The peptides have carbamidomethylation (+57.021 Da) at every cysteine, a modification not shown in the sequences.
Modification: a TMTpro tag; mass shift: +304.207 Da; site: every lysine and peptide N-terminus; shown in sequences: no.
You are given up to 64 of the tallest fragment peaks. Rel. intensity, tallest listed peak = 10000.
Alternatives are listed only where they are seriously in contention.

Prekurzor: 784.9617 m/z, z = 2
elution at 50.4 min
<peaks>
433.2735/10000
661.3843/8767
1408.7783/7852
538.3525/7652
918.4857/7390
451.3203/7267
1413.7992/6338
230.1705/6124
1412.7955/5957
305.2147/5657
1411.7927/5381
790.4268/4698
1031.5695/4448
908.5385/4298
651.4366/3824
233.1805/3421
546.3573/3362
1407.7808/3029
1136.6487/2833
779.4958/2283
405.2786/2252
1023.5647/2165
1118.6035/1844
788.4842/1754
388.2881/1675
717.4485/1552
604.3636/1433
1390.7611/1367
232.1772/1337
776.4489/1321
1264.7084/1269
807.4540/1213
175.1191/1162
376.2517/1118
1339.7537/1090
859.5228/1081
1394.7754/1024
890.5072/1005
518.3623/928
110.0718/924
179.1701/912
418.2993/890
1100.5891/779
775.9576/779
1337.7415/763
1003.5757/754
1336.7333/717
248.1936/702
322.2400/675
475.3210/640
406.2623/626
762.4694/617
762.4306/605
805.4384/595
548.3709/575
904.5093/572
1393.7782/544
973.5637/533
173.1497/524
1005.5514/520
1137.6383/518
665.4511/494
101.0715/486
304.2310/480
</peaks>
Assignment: QLDEQLSK, probability 0.99
Theoretical neutral mass: 1567.9067 Da; Precursor mass error: +1.4 ppm; Matched intensity: 56%; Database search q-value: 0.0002; Source protein: Golgin subfamily A member 3 (GOLGA3, Q08378); Protein positions: 1271-1278; Species: Homo sapiens; Observed mass: 1567.909 Da; Order not fixed by the main ion series: none
Fragment assignments: {"101.0715": "Imm-Q", "305.2147": "whole tag", "405.2786": "a1", "433.2735": "b1", "451.3203": "y1", "518.3623": "a2", "538.3525": "y2", "546.3573": "b2", "651.4366": "y3", "661.3843": "b3", "762.4306": "a4", "762.4694": "y4-NH3", "775.9576": "p-H2O++", "776.4489": "p-NH3++", "779.4958": "y4", "790.4268": "b4", "908.5385": "y5", "918.4857": "b5", "1003.5757": "a6", "1005.5514": "y6-H2O", "1023.5647": "y6", "1031.5695": "b6", "1100.5891": "b7-H2O", "1118.6035": "b7", "1136.6487": "y7"}

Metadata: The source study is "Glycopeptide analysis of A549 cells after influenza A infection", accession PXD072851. Conditions of this sample: organism: Homo sapiens; influenza A virus; strain: A549; material: cells; fraction: F13. Peptides were produced with trypsin as the protease. Precursor fragmentation: HCD.